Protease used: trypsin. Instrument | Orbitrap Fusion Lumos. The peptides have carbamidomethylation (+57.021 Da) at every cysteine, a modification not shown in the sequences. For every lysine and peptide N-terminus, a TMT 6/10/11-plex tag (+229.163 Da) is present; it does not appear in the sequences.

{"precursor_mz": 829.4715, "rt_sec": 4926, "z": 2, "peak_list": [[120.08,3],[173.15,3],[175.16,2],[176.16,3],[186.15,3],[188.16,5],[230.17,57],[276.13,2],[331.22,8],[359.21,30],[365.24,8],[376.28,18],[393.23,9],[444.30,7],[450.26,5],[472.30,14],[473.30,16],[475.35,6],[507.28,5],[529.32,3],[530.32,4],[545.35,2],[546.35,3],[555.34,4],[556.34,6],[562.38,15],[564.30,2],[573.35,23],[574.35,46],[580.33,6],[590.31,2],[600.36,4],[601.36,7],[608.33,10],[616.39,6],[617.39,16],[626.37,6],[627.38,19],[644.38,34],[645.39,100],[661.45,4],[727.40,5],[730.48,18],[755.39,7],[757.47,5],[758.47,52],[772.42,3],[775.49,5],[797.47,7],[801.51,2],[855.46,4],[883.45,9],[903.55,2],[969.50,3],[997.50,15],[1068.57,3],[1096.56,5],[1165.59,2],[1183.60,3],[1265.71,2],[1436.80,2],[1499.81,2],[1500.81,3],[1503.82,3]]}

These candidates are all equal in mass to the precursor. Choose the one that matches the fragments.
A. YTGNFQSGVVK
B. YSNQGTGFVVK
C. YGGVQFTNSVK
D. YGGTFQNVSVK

Candidate D, YGGTFQNVSVK.

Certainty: 99%
Peak annotations: 230.17 = whole tag, 758.47 = y5-NH3, 376.28 = y1, 997.50 = b7, 562.38 = y3, 608.33 = b4, 393.23 = b1, 883.45 = b6, 365.24 = a1, 755.39 = b5, 475.35 = y2, 580.33 = a4, 757.47 = y5-H2O, 727.40 = a5, 507.28 = b3, 775.49 = y5, 1096.56 = b8, 450.26 = b2, 661.45 = y4, 855.46 = a6, 1183.60 = b9, 120.08 = immonium F, 1068.57 = a8, 969.50 = a7, 1165.59 = b9-H2O, 903.55 = y6, 545.35 = y3-NH3, 1265.71 = y10, 590.31 = b4-H2O